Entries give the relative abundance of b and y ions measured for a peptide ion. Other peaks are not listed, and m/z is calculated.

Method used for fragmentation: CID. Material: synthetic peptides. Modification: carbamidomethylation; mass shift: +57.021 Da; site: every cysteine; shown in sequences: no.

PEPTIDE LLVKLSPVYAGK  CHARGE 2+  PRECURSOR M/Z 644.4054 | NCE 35
204.134 <40> y2; 227.175 <170> b2; 275.171 <60> y3; 326.244 <80> b3; 327.731 <10> b6^2+; 438.235 <100> y4;
454.339 <80> b4; 481.787 <320> y9^2+; 507.323 <20> b9^2+; 531.321 <530> y10^2+; 537.303 <20> y5; 542.842 <20> b10^2+;
567.423 <240> b5; 571.353 <10> b11^2+; 587.863 <140> y11^2+; 634.356 <330> y6; 654.455 <80> b6; 721.388 <770> y7;
834.472 <1000> y8; 850.576 <100> b8; 962.567 <440> y9; 1013.639 <90> b9; 1061.635 <210> y10; 1084.677 <120> b10;
1141.698 <70> b11

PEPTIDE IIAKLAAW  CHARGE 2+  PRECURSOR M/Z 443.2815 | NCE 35
205.097 <90> y1; 227.175 <290> b2; 276.134 <60> y2; 298.213 <20> b3; 386.739 <10> y7^2+; 588.350 <30> y5;
610.429 <70> b6; 659.388 <1000> y6; 681.466 <160> b7; 772.472 <50> y7

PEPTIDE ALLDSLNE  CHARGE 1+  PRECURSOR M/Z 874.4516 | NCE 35
262.103 <50> y2; 298.213 <120> b3; 375.187 <50> y3; 413.239 <180> b4; 462.219 <110> y4; 500.271 <490> b5;
577.246 <250> y5; 613.356 <1000> b6; 690.330 <390> y6; 727.398 <640> b7; 803.415 <20> y7

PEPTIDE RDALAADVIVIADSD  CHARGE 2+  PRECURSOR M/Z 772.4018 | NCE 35
221.077 <10> y2; 336.104 <50> y3; 343.172 <10> b3; 406.717 <10> b8^2+; 407.141 <150> y4; 456.257 <50> b4;
463.259 <60> b9^2+; 512.793 <260> b10^2+; 520.225 <360> y5; 527.294 <100> b5; 569.335 <390> b11^2+; 598.331 <100> b6;
604.854 <180> b12^2+; 619.293 <340> y6; 662.367 <210> b13^2+; 705.883 <1000> b14^2+; 713.358 <100> b7; 732.377 <170> y7;
812.426 <230> b8; 831.446 <40> y8; 925.510 <460> b9; 946.473 <40> y9; 1017.510 <60> y10; 1024.579 <680> b10;
1088.547 <50> y11; 1137.663 <640> b11; 1201.631 <20> y12; 1208.700 <140> b12; 1323.727 <30> b13

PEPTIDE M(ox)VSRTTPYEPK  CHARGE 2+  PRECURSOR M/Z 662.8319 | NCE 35
244.166 <364> y2; 589.779 <23> b10^2+; 633.324 <114> y5; 692.340 <136> b6; 952.456 <114> b8; 1081.498 <1000> b9

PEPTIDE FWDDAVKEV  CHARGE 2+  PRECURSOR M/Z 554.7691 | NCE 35
247.129 <50> y2; 334.155 <460> b2; 375.224 <370> y3; 431.708 <10> b7^2+; 449.182 <150> b3; 474.292 <170> y4;
481.235 <30> y8^2+; 496.230 <360> b8^2+; 545.329 <540> y5; 564.209 <40> b4; 635.246 <90> b5; 660.356 <180> y6;
734.314 <320> b6; 775.383 <1000> y7; 862.409 <120> b7; 961.463 <50> y8; 991.452 <240> b8

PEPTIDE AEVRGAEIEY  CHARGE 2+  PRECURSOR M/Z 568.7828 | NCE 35
182.081 <180> y1; 201.087 <30> b2; 292.661 <330> b6^2+; 311.124 <130> y2; 413.725 <120> b8^2+; 424.208 <80> y3;
456.257 <60> b4; 468.743 <80> y8^2+; 478.246 <1000> b9^2+; 513.278 <10> b5; 553.250 <50> y4; 584.315 <80> b6;
681.309 <20> y6; 713.358 <250> b7; 826.442 <670> b8; 837.410 <20> y7; 936.479 <60> y8; 955.484 <720> b9